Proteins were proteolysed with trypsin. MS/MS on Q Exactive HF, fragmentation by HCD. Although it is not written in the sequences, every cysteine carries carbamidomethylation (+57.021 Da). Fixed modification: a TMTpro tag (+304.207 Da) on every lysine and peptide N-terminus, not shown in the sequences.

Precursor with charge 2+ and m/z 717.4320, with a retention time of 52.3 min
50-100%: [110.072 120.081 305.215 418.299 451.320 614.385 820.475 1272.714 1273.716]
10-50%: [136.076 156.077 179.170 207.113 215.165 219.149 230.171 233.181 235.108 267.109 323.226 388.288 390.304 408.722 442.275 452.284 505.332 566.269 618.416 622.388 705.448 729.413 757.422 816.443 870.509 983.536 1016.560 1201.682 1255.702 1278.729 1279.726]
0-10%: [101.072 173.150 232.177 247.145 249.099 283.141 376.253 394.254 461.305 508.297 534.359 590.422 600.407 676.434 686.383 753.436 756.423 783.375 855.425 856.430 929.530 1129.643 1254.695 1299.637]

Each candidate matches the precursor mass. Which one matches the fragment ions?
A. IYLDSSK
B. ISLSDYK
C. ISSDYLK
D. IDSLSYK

Answer: B
Match counts for b and y ions: 4 for A, 13 for B, 6 for C and 6 for D.

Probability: 99%
Peak assignments: 418.299 -> b1; 305.215 -> whole tag; 614.385 -> y2; 451.320 -> y1; 820.475 -> b5; 390.304 -> a1; 1016.560 -> y6; 505.332 -> b2; 136.076 -> imm(Y); 816.443 -> y4; 618.416 -> b3; 729.413 -> y3; 983.536 -> b6; 705.448 -> b4; 408.722 -> y4++; 929.530 -> y5; 590.422 -> a3; 600.407 -> b3-H2O